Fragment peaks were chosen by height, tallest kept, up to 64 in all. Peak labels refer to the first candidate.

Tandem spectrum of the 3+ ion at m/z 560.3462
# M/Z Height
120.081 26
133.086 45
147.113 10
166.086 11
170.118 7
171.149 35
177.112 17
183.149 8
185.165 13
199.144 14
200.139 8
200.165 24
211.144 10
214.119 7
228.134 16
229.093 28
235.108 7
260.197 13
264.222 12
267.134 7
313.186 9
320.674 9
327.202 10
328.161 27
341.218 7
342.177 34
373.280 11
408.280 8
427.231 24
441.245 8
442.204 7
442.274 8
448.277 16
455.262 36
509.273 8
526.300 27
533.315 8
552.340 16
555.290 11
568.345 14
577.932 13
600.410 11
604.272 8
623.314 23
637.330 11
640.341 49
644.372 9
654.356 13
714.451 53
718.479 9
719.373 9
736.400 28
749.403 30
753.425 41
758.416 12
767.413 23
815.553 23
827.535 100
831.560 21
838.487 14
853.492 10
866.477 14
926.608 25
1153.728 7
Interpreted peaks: y7 (827.54); y6 (714.45); b6 (640.34); b7 (753.43); INNL internal (455.26); a2 (171.15); INN internal (342.18); NN internal (229.09); b7-NH3 (736.40); b5 (526.30); VNN internal (328.16); y8 (926.61); b4 (427.23); b6-NH3 (623.31); NI internal (228.13); b2 (199.14); y2 (260.20); y3 (373.28); y5 (600.41); VNI internal (327.20); y1 (147.11); b3 (313.19); NVNI internal (441.25); b5-NH3 (509.27); NI-CO internal (200.14); VN internal (214.12); NLI internal (341.22); NNVN internal (442.20); y10 (1153.73)
Likeliest peptide: VVNNVNIVINNLILK [99%]
Molecular formula: C76H135N21O21 | Backbone bonds with an ion: 12 of 14 | Source protein: Intermembrane lipid transfer protein VPS13B (VPS13B, Q7Z7G8) | Taxon: Homo sapiens | Measured neutral mass: 1678.017 Da | Order taken from the database: N11-L12

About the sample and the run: The analysed material came from Homo sapiens. Sample details: strain: A549; material: cells; treatment: TNF-alpha; extract: FLAG-TNF receptor complex pull-down, in-gel digestion; method: SILAC labelling; fraction: 1. Digested with trypsin. Note that fragmentation was by HCD.